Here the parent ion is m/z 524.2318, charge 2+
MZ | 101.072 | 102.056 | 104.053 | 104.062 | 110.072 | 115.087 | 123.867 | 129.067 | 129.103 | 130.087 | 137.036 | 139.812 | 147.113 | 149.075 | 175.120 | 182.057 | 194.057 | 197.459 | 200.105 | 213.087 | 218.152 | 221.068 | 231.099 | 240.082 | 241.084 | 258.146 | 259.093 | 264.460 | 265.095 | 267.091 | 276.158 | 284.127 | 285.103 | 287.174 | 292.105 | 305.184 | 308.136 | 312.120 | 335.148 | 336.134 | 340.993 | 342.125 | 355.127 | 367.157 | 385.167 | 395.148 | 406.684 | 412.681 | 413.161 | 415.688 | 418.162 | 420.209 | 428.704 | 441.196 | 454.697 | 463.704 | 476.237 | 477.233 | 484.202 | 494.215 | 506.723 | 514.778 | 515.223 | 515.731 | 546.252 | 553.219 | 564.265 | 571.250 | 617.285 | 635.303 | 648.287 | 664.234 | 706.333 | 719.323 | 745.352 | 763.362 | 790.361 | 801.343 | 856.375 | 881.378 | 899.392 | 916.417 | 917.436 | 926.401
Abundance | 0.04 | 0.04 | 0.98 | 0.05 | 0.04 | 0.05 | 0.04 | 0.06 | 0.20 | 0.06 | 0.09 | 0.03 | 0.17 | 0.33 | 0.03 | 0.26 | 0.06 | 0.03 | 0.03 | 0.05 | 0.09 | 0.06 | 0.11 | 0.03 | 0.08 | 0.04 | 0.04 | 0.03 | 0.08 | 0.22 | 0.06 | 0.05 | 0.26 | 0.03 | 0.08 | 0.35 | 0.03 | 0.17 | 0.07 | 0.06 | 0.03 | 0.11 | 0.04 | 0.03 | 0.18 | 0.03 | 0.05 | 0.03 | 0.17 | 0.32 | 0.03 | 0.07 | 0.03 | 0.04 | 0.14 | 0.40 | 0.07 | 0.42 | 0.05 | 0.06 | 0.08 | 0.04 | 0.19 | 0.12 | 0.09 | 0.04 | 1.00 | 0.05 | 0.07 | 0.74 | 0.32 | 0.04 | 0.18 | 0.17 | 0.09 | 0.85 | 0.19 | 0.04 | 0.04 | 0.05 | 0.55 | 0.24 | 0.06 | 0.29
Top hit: M(ox)HGAASGDSAK
Confidence: confident
Modified residues: oxidation on M1
Elemental formula: C40H66N14O17S
Calculated mass: 1046.4451 Da
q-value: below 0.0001
Protein: sulfate adenylyltransferase (sat, A0A4P6HMC6)
Protein positions: 420-430
Fragment assignments:
564.27  y6
104.05  imm(M)
763.36  y9
635.30  y7
477.23  y5
305.18  y3
285.10  b2
267.09  b2-H2O
129.10  y1-H2O
515.22  prec-H2O++
385.17  a4
706.33  y8
413.16  b4
147.11  y1
342.13  b3
745.35  y9-H2O
546.25  y6-H2O
218.15  y2
420.21  y4
617.29  y7-H2O
129.07  int. GA
130.09  y1-NH3
484.20  b5
553.22  b6-H2O
110.07  imm(H)
101.07  int. GA-CO
200.11  int. GAA
287.17  y3-H2O
395.15  b4-H2O

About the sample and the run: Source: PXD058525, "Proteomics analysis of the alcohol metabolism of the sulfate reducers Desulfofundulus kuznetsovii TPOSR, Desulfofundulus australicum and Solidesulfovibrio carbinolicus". Experimental condition: material: cells; genotype: wild type; treatment: electron donor: methanol; dose: 20 mM; medium: sulfate basal medium with cobalt and vitamin B12; time: mid-exponential phase. Proteins were proteolysed with trypsin. Tandem mass spectra were obtained on Orbitrap Exploris 480 by means of HCD fragmentation.